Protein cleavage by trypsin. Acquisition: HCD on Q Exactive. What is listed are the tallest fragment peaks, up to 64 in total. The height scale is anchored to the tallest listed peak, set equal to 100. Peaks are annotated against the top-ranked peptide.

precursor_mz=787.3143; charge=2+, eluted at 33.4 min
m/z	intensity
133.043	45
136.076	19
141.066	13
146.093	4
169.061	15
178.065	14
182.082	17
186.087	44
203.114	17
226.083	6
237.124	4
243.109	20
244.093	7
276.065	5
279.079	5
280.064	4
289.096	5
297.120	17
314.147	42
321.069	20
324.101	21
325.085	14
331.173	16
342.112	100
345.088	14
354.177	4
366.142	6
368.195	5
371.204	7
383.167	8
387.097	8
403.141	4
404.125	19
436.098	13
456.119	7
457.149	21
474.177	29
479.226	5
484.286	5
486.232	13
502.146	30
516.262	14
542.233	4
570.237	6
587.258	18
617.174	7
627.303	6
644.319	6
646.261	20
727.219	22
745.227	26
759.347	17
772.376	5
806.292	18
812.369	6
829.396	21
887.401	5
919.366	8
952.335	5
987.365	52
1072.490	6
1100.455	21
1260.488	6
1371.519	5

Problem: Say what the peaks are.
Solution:
182.082 → y1
342.112 → y2
502.146 → y3
617.174 → y4
745.227 → y5
987.365 → y6
1100.455 → y7
1260.488 → y8
186.087 → b2
314.147 → b3
474.177 → b4
587.258 → b5
829.396 → b6
479.226 → b7^2
1072.490 → b8
324.101 → y2-18
727.219 → y5-18
1371.519 → y9-17
169.061 → b2-17
297.120 → b3-17
457.149 → b4-17
570.237 → b5-17
812.369 → b6-17
243.109 → internal NQ
244.093 → internal QD
276.065 → internal DC[Carbamidomethyl]
289.096 → internal QC[Carbamidomethyl]
321.069 → internal C[Carbamidomethyl]C[Carbamidomethyl]
371.204 → internal K[GG]Q
403.141 → internal NQC[Carbamidomethyl]
404.125 → internal QDC[Carbamidomethyl]
436.098 → internal DC[Carbamidomethyl]C[Carbamidomethyl]
484.286 → internal LK[GG]Q
486.232 → internal K[GG]QD
516.262 → internal C[Carbamidomethyl]LK[GG]
644.319 → internal QC[Carbamidomethyl]LK[GG]
646.261 → internal K[GG]QDC[Carbamidomethyl]
133.043 → immonium C(cam)
136.076 → immonium Y

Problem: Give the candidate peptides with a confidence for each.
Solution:
1) ANQC[Carbamidomethyl]LK[GG]QDC[Carbamidomethyl]C[Carbamidomethyl]Y (very high, 99%)

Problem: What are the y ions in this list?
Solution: y1, y2, y3, y4, y5, y6, y7 and y8.

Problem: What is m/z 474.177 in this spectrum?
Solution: The ion b4 gives the peak at m/z 474.177; it corresponds to the first 4 residues (ANQC), charge 1+.

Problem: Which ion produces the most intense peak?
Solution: The ion y2 gives the peak at m/z 342.112; it corresponds to the last 2 residues (CY), charge 1+.

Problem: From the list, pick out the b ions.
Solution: b2, b3, b4, b5, b6, b7 and b8.